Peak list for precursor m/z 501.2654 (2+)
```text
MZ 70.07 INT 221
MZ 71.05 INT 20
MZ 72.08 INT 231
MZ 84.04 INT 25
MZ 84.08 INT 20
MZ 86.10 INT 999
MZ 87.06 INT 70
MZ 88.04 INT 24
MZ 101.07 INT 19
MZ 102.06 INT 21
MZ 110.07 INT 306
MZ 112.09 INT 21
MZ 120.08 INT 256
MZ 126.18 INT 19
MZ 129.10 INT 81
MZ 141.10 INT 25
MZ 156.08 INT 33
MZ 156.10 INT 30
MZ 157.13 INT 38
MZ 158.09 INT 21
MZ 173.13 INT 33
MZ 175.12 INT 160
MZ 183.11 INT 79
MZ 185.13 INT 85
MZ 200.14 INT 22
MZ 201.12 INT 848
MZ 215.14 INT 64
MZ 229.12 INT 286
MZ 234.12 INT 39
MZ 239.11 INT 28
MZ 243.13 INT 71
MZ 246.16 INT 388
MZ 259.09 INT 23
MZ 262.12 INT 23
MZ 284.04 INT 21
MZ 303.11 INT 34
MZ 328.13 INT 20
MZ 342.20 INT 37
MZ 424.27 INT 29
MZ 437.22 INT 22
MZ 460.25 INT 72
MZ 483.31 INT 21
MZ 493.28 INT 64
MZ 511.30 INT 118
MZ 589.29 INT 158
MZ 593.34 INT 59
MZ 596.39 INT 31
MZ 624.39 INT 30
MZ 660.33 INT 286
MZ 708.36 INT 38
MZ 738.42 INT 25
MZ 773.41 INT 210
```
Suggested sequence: DILAEVDAR - 65%; DLLAEVDAR - 30%
The I/L forms fit the peaks equally well.
Annotated peaks, taking the likeliest candidate:
- y1, 175.12
- y2, 246.16
- y4, 460.25
- y5, 589.29
- y6, 660.33
- y7, 773.41
- b2, 229.12
- b3, 342.20
- y1-NH3, 158.09
- a1, 88.04
- a2, 201.12
- int(LA-CO), 157.13
- int(LA), 185.13
- imm V, 72.08
- imm E-H2O, 84.04
- imm L/I, 86.10
- imm E, 102.06
- imm R-NH3, 112.09

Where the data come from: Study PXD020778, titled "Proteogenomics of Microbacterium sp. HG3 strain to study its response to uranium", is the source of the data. The origin of the sample is Microbacterium sp. Experimental condition: strain: HG3. The digestion used trypsin. These spectra were measured on Q Exactive HF.